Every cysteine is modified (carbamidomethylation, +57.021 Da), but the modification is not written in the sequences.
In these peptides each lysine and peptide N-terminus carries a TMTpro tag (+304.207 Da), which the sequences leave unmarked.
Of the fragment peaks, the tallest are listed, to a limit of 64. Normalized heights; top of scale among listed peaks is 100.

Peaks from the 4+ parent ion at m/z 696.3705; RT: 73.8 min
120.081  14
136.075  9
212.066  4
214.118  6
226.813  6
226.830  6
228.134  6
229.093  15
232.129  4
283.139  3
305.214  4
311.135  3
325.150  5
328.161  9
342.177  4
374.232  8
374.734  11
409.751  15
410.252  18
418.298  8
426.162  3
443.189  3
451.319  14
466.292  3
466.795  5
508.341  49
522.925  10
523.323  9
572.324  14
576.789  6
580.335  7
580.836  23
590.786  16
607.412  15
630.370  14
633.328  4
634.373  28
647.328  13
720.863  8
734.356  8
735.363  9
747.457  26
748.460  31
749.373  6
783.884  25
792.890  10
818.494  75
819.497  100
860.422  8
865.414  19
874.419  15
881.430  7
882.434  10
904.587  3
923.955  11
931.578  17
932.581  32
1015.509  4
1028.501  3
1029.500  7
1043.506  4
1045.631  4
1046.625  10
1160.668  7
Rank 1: TVNDGHDHLFGSYVLSEVGK, probability 0.99
Chemical formula: C112[13C]14H194N28[15N]4O38 | Theoretical neutral mass: 2781.4583 Da | Explained intensity: 28% | Stretches of unproven order: T1-D7, L15-E17
Fragment assignments:
120.08  immonium F
136.08  immonium Y
305.21  tag ion
451.32  y1
508.34  y2
590.79  b8^2
607.41  y3
647.33  b9^2
720.86  b10^2
749.37  b11^2
783.88  b12-H2O^2
792.89  b12^2
865.41  b13-H2O^2
874.42  b13^2
923.96  b14^2
1015.51  b16-NH3^2
1043.51  b7

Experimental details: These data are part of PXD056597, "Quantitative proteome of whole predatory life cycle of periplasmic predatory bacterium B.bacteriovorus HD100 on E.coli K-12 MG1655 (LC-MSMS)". The analysed material came from Bdellovibrio bacteriovorus HD100. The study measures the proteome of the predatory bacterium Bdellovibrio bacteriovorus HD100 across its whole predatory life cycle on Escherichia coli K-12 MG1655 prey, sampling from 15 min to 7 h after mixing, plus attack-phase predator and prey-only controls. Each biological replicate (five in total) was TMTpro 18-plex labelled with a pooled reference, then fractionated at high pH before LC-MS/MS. Digestion protease: trypsin. Acquisition instrument: Orbitrap Fusion Lumos.